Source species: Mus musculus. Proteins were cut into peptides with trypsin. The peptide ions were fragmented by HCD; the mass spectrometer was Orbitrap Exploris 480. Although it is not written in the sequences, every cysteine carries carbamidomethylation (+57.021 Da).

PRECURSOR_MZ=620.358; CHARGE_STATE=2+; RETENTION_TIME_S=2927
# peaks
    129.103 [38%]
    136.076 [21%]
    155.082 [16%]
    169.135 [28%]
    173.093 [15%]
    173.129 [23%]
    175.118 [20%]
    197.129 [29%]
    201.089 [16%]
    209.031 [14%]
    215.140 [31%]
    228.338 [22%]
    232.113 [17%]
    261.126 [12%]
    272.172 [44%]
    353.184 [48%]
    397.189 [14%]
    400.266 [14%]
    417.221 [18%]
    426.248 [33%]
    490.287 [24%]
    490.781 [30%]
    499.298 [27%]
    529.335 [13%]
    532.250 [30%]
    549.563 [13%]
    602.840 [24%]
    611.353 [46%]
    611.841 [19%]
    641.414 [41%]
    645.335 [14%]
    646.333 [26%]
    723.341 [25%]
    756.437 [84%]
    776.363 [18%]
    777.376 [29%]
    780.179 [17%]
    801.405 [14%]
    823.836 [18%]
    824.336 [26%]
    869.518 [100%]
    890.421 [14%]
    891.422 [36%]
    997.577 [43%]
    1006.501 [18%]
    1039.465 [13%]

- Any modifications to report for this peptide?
  No reportable modification.

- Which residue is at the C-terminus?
  R, arginine.

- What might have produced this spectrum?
  ELQLDLQKPR (firm)

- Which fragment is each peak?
  869.518 y7; 756.437 y6; 353.184 b3-H2O; 611.353 p-H2O^2+; 272.172 y2; 997.577 y8; 641.414 y5; 215.140 a2; 490.781 y8-NH3^2+; 499.298 y8^2+; 490.287 y8-H2O^2+; 175.118 y1; 611.841 p-NH3^2+; 400.266 y3

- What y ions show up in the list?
  y1, y2, y3, y5, y6, y7 and y8.

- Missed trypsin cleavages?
  No site was missed.

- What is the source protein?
  Integrin alpha-IIb (Itga2b, Q9QUM0), residues 537 to 546 (other genes whose proteins hold it: 1).